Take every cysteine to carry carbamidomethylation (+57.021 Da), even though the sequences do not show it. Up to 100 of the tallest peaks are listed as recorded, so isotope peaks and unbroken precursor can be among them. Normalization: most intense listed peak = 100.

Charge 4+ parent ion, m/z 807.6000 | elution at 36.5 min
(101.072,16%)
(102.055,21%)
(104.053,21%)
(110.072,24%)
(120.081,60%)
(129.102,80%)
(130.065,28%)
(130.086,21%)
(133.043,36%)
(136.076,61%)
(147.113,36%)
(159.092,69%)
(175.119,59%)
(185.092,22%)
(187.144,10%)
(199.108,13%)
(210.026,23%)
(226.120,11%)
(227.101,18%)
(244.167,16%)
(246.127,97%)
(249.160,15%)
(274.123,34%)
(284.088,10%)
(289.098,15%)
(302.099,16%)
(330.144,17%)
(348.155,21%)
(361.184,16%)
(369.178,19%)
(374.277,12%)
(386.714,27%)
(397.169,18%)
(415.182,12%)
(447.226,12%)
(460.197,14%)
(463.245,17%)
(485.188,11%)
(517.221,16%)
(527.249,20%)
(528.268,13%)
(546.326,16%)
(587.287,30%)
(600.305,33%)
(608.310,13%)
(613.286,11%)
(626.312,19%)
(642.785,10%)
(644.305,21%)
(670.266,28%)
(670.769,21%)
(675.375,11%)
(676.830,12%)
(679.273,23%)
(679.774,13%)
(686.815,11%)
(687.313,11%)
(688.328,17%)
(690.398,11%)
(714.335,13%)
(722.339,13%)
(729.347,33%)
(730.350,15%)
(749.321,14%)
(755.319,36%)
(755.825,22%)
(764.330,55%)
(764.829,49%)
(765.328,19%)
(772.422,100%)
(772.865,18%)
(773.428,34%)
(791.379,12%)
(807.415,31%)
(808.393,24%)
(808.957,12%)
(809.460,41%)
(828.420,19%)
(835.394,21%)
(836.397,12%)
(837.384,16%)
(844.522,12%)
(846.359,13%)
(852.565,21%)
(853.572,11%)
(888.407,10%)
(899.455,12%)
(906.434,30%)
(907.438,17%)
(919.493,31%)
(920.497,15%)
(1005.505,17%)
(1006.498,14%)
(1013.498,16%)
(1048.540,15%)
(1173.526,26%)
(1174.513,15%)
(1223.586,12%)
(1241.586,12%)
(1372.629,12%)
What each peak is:
175.119	y1
463.245	y3
600.305	y4
729.347	y5
828.420	y6
899.455	y7
1013.498	y8
1173.526	y9
1372.629	y11
686.815	y11(2+)
722.339	y12(2+)
772.865	y13(2+)
837.384	y14(2+)
274.123	b2
460.197	b3
517.221	b4
642.785	y10-NH3(2+)
846.359	b7-H2O
133.043	a1
246.127	a2
330.144	internal PSY-H2O
348.155	internal PSY
101.072	Q immonium
102.055	E immonium
110.072	H immonium
136.076	Y immonium
159.092	W immonium
687.313	y11(2+)+i
730.350	y5+i
Hits:
#1 CIWGPSYWCQNTETAAQCNAVEHCKR picked at isotope +1	90%
Modifications: only the fixed ones
Theoretical neutral mass: 3225.3637 Da
Explained intensity: 33%
From protein: Prosaposin (PSAP, P07602)
Neutral mass: 3226.371 Da (M+1 peak)

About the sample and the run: The sample derives from Homo sapiens. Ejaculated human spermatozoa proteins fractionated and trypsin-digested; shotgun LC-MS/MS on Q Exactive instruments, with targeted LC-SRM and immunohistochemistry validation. The digest was prepared with trypsin. Fragmentation = HCD.